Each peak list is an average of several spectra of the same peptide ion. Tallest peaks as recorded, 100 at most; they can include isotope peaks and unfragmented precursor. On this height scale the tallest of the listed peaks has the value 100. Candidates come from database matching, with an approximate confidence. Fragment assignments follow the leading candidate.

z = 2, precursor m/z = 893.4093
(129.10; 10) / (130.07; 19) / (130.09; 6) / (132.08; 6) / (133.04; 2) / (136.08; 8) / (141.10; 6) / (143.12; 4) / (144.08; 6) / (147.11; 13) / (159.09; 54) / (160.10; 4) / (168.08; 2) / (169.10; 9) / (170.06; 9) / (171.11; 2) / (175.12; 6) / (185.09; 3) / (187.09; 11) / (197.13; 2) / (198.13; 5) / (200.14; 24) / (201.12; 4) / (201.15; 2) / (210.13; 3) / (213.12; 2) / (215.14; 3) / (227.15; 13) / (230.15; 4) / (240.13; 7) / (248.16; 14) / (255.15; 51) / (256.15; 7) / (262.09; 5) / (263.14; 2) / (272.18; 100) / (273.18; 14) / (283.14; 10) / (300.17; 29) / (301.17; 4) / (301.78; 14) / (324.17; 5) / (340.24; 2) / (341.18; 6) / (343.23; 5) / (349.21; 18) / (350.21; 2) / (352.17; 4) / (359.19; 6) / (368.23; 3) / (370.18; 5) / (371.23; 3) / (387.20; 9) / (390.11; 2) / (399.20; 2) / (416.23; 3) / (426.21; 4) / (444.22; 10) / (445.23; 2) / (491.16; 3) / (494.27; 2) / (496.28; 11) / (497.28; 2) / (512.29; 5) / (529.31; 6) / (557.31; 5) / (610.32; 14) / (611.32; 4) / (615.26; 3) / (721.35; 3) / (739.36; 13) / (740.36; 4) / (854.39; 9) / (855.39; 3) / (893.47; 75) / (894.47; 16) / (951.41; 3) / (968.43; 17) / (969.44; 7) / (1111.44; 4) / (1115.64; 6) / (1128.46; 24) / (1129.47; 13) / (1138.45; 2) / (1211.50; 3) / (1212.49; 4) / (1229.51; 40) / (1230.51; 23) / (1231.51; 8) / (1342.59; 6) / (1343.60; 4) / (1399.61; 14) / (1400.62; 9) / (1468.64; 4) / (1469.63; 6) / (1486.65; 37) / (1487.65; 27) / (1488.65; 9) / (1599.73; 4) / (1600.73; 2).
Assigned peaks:
- 147.11: y1
- 248.16: y2
- 349.21: y3
- 496.28: y4
- 610.32: y5
- 739.36: y6
- 854.39: y7
- 968.43: y8
- 1128.46: y9
- 1229.51: y10
- 615.26: y10++
- 1342.59: y11
- 1399.61: y12
- 1486.65: y13
- 1599.73: y14
- 300.17: b2
- 387.20: b3
- 444.22: b4
- 557.31: b5
- 129.10: y1-H2O
- 130.09: y1-NH3
- 230.15: y2-H2O
- 721.35: y6-H2O
- 951.41: y8-NH3
- 1111.44: y9-NH3
- 1211.50: y10-H2O
- 1212.49: y10-NH3
- 1468.64: y13-H2O
- 1469.63: y13-NH3
- 426.21: b4-H2O
- 272.18: a2
- 416.23: a4
- 529.31: a5
- 143.12: internal GL-CO
- 171.11: internal GL
- 197.13: internal LT-H2O
- 201.12: internal LS
- 215.14: internal LT
- 262.09: internal TC(cam)
- 359.19: internal SGLT
- 371.23: internal LSGL
- 390.11: internal C(cam)ND
- 491.16: internal TC(cam)ND
- 133.04: imm. C(cam)
- 159.09: imm. W
- 160.10: imm. W iso1
- 273.18: a2 iso1
- 301.17: b2 iso1
- 350.21: y3 iso1
- 445.23: b4 iso1
- 497.28: y4 iso1
- 611.32: y5 iso1
- 740.36: y6 iso1
- 855.39: y7 iso1
- 969.44: y8 iso1
- 1129.47: y9 iso1
- 1230.51: y10 iso1
- 1231.51: y10 iso2
- 1343.60: y11 iso1
- 1400.62: y12 iso1
- 1487.65: y13 iso1
- 1488.65: y13 iso2
- 1600.73: y14 iso1
Best hit: WLSGLTC(cam)NDENFTTK
Match confidence: 0.99
Modified residues: carbamidomethylation on C7
Chemical formula: C77H116N20O27S
Share of listed intensity explained: 65%
Backbone bonds with an ion: 14 of 14
From protein: S-formylglutathione hydrolase YeiG (yeiG, P33018)
Order taken from the database: none

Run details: Biological source: Escherichia coli. Fragmented using HCD.